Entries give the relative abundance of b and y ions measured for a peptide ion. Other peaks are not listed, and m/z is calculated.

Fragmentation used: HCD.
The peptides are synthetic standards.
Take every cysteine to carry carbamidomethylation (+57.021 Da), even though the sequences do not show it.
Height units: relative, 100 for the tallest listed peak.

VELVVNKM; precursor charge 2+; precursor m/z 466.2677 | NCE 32
150.058 4 y1
229.118 100 b2
278.153 29 y2
295.670 1 y5++
342.202 31 b3
392.196 37 y3
441.271 7 b4
491.265 38 y4
590.333 24 y5
654.382 1 b6
703.417 29 y6
832.460 10 y7

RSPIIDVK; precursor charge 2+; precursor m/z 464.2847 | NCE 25
147.113 14 y1
244.140 1 b2
246.181 69 y2
284.184 1 b5++
341.698 2 b6++
361.208 3 y3
391.232 1 b7++
454.277 4 b4
474.292 1 y4
567.361 4 b5
682.388 100 b6
684.429 1 y6
771.461 1 y7
781.457 14 b7

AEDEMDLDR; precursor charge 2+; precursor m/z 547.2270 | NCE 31
175.119 15 y1
201.087 32 b2
290.146 7 y2
316.114 13 b3
325.152 1 y5++
403.230 21 y3
445.157 3 b4
518.257 31 y4
649.297 43 y5
691.224 1 b6
778.340 27 y6
893.367 100 y7
1022.410 4 y8

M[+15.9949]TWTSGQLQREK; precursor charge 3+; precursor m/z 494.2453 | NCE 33
147.113 29 y1
249.090 8 b2
337.203 3 y5++
429.743 8 y7++
435.170 2 b3
473.259 27 y8++
523.783 46 y9++
560.315 12 y4
603.290 100 b10++
616.823 26 y10++
667.812 10 b11++
673.399 11 y5
801.458 2 y6
858.479 7 y7
945.511 13 y8
1046.559 7 y9
1049.472 2 b9

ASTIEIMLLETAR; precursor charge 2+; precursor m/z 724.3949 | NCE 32
159.076 3 b2
175.119 11 y1
246.156 7 y2
260.124 10 b3
347.204 21 y3
373.208 7 b4
473.773 1 y8++
476.246 36 y4
502.251 11 b5
589.330 45 y5
615.335 4 b6
702.414 53 y6
746.375 3 b7
833.455 92 y7
859.459 2 b8
946.539 77 y8
1075.582 100 y9
1188.666 17 y10
1289.713 3 y11

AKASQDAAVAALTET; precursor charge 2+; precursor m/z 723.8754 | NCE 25
120.066 9 y1
200.139 13 b2
249.108 40 y2
271.176 5 b3
350.156 65 y3
358.208 4 b4
421.722 9 b9++
457.241 49 b10++
463.240 24 y4
486.267 15 b5
492.759 64 b11++
534.277 18 y5
549.301 29 b12++
599.825 55 b13++
601.294 12 b6
605.314 34 y6
664.346 20 b14++
672.331 19 b7
704.383 10 y7
743.368 32 b8
775.420 3 y8
842.437 78 b9
913.474 62 b10
984.511 94 b11
1097.595 100 b12
1198.643 41 b13
1327.685 2 b14

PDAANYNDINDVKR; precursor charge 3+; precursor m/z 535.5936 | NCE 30
175.119 46 y1
213.087 45 b2
284.124 43 b3
303.214 9 y2
355.161 12 b4
372.722 23 y6++
402.282 20 y3
430.235 17 y7++
469.204 32 b5
487.257 13 y8++
517.309 24 y4
568.788 13 y9++
625.810 17 y10++
631.352 100 y5
632.267 13 b6
661.328 27 y11++
696.847 30 y12++
744.436 18 y6
754.360 53 y13++
859.463 33 y7
861.337 52 b8
973.506 29 y8

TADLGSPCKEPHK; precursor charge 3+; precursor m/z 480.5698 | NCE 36
147.113 29 y1
173.092 77 b2
284.172 28 y2
288.119 43 b3
381.224 100 y3
399.700 8 y6++
448.226 97 y7++
491.742 15 y8++
510.267 15 y4
520.253 22 y9++
530.242 2 b10++
576.795 24 y10++
634.309 27 y11++
638.362 22 y5
669.827 15 y12++
798.393 25 y6
895.445 92 y7
982.477 12 y8
1039.499 35 y9